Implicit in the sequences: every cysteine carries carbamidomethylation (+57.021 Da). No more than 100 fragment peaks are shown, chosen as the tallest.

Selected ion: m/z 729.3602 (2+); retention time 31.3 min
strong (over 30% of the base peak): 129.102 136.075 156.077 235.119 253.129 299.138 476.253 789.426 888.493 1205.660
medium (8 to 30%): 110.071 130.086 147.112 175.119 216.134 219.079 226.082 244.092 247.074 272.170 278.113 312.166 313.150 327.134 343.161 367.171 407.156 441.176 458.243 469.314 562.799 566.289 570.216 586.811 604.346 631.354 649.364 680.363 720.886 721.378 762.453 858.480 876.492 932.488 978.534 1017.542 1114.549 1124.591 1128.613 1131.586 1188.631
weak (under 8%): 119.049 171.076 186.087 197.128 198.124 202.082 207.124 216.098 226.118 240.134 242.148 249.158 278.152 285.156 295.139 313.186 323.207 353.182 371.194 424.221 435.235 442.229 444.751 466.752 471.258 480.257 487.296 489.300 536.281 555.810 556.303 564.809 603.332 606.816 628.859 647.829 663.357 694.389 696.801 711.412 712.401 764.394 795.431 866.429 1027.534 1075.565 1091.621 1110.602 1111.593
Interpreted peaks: y1 at 147.112 | y2 at 278.152 | y4 at 476.253 | y5 at 604.346 | y7 at 789.426 | y8 at 888.493 | y8²⁺ at 444.751 | y9 at 1017.542 | y10 at 1131.586 | y10²⁺ at 566.289 | y11²⁺ at 647.829 | b2 at 327.134 | b3 at 441.176 | b4 at 570.216 | y1-H2O at 129.102 | y1-NH3 at 130.086 | y4-H2O at 458.243 | y10-NH3 at 1114.549 | a2 at 299.138 | int. VGQ at 285.156 | int. NEV at 343.161 | int. YNE at 407.156 | Imm-Y at 136.075
Ranked matches:
- YYNEVGQKPTMK (secure)
Cleavages seen: 9 of 11 | Precursor neutral mass: 1456.706 Da | Order not shown by the fragments: G6-Q7, P9-T10

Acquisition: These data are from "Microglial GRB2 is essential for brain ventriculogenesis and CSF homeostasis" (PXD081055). The origin of the sample is Mus musculus. Sample details: material: whole brain; genotype: wild type (Grb2 fl/fl control). Protease for the digest: trypsin. Peptides were fragmented with HCD and the spectra were recorded on Q Exactive Plus.